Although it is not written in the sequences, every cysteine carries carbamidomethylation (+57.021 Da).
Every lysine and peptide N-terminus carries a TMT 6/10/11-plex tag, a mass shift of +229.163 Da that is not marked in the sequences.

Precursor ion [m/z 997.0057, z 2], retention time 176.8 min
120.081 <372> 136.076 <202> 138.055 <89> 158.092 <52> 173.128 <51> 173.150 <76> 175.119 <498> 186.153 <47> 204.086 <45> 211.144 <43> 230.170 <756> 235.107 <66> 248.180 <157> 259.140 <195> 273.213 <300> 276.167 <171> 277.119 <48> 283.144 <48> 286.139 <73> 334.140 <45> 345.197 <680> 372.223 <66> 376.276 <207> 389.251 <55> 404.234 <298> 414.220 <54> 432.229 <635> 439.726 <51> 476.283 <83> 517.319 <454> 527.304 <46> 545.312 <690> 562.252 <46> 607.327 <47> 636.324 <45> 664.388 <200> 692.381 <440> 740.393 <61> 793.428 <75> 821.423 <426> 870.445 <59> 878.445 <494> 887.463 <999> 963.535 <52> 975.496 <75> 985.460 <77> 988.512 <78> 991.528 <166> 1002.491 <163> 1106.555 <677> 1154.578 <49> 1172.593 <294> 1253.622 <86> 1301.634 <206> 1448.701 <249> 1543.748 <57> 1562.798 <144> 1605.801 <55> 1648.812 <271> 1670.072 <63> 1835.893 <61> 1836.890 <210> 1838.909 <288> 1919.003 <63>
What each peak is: 175.12 = y1; 276.17 = y2; 389.25 = y3; 476.28 = y4; 740.39 = y6; 887.46 = y7; 1002.49 = y8; 1172.59 = y10; 1301.63 = y11; 1448.70 = y12; 1648.81 = y14; 345.20 = b1; 432.23 = b2; 545.31 = b3; 692.38 = b4; 821.42 = b5; 878.45 = b6; 991.53 = b7; 1106.56 = b8; 1253.62 = b9; 158.09 = y1-NH3; 259.14 = y2-NH3; 372.22 = y3-NH3; 985.46 = y8-NH3; 1154.58 = y10-H2O; 414.22 = b2-H2O; 527.30 = b3-H2O; 404.23 = a2; 517.32 = a3; 664.39 = a4; 793.43 = a5; 963.54 = a7; 277.12 = int(FE); 286.14 = int(GID); 334.14 = int(FEG); 120.08 = immonium F; 136.08 = immonium Y; 230.17 = cleaved tag
Best candidate: DSLFEGIDFYTSITR
Confidence: 99%
PTMs: only the fixed ones
Elemental formula: C88[13C]4H138N19[15N]O29
Backbone bonds with an ion: 13 of 14
Termini: one end was not made by the enzyme

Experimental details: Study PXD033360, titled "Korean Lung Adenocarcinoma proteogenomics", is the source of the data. The material is from Homo sapiens. Digestion protease: trypsin. The instrument in this experiment was Q Exactive; ions were fragmented by HCD.